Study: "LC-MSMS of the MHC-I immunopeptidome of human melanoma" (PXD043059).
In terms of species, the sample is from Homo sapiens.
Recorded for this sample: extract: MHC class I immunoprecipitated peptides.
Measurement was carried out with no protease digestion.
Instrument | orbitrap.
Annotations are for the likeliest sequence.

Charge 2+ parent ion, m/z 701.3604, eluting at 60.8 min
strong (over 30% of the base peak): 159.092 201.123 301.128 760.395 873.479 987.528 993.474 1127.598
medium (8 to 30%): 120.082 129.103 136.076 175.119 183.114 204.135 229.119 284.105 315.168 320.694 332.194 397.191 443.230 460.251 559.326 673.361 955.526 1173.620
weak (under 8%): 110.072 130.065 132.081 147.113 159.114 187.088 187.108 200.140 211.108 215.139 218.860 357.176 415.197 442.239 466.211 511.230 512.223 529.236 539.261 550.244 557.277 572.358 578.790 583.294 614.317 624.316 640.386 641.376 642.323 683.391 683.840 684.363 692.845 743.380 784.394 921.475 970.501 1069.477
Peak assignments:
| m/z | ion |
|---|---|
| 129.103 | y1-H2O |
| 147.113 | y1 |
| 159.092 | immonium W |
| 187.108 | y2-NH3 |
| 201.123 | a2 |
| 204.135 | y2 |
| 211.108 | b2-H2O |
| 229.119 | b2 |
| 301.128 | WN internal |
| 315.168 | y3-NH3 |
| 332.194 | y3 |
| 397.191 | b3-H2O |
| 415.197 | b3 |
| 442.239 | y4-H2O |
| 443.230 | y4-NH3 |
| 460.251 | y4 |
| 511.230 | b4-H2O |
| 512.223 | b4-NH3 |
| 529.236 | b4 |
| 559.326 | y5 |
| 578.790 | y10-NH3²⁺ |
| 624.316 | b5-H2O |
| 642.323 | b5 |
| 673.361 | y6 |
| 692.845 | precursor-NH3²⁺ |
| 743.380 | y7-NH3 |
| 760.395 | y7 |
| 873.479 | y8 |
| 970.501 | y9-NH3 |
| 987.528 | y9 |
| 1173.620 | y10 |
Likeliest peptide: EVWNLSNVQQGK
Assignment confidence: confident, 99%
Could also be: none close
Theoretical neutral mass: 1400.7048 Da
Precursor mass error: +1.0 ppm
Share of listed intensity explained: 68%
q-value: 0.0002
Protein: Quinone oxidoreductase-like protein 1 (CRYZL1, O95825)
Measured neutral mass: 1400.706 Da
Stretches of unproven order: E1-V2